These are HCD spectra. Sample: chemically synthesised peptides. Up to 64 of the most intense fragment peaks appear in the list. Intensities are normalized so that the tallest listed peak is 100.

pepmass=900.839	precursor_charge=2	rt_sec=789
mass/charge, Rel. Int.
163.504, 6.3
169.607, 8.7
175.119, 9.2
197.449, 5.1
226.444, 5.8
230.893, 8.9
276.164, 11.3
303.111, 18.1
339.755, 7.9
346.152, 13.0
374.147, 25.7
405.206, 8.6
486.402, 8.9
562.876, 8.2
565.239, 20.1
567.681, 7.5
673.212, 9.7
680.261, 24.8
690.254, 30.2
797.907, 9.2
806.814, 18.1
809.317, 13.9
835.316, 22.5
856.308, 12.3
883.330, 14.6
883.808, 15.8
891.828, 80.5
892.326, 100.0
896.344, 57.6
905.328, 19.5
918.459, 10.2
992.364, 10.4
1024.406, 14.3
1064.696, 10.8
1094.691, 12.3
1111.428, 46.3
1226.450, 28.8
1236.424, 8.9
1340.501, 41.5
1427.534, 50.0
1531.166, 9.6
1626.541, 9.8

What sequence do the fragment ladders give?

The neutral mass of the precursor (m/z 900.839, 2+) is 1799.663 Da.

y series, C-terminal residue first, counted from water plus a proton (19.018):
y1 175.119: +156.101 = R
y2 276.164: +101.045 = T
y3 405.206: +129.042 = E
y4 565.239: +160.033 = C(+57.02)
y5 680.261: +115.022 = D
y6 809.317: +129.056 = E
y7 896.344: +87.027 = S
y8 1024.406: +128.062 = Q
y9 1111.428: +87.022 = S
y10 1226.450: +115.022 = D
y11 1340.501: +114.051 = N
y12 1427.534: +87.033 = S
MH+ exceeds the last y ion by 373.14, corresponding to an unresolved gap

From the N-terminus, the b series, with one proton (1.007) as its origin:
b(n) 303.111: +302.104 = an unresolved gap
b(n) 374.147: +71.036 = A
b(n) 690.254: +316.107 = an unresolved gap
b(n) 905.328: +215.074 = tentatively N + T, or Q + S, order unknown
b(n) 992.364: +87.036 = S
b(n) 1236.424: +244.060 = tentatively D + E, order unknown
b(n) 1626.541: +390.117 = an unresolved gap
MH+ minus water minus the last b ion: 156.12 = R

So far the sequence reads [gap 302.104]ASNDSQSEDC[Carbamidomethyl]ETR, with masses in place of the unread parts.

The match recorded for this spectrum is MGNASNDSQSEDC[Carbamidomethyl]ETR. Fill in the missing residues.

302.104: MGN, 302.105 by calculation
Whole peptide: calculated 1799.669 Da, measured 1799.663.

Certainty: confident, 99%
Peak assignments:
parent-17^2 892.326
parent-18^2 891.828
y7 896.344
y12 1427.534
y9 1111.428
y11 1340.501
b7 690.254
y10 1226.450
b4 374.147
y5 680.261
y15^2 835.316
y4 565.239
b9 905.328
y14^2 806.814
b3 303.111
y8 1024.406
y6 809.317
a4 346.152
y2 276.164
b10 992.364
b15 1626.541
b7-17 673.212
y1 175.119
b12 1236.424
y3 405.206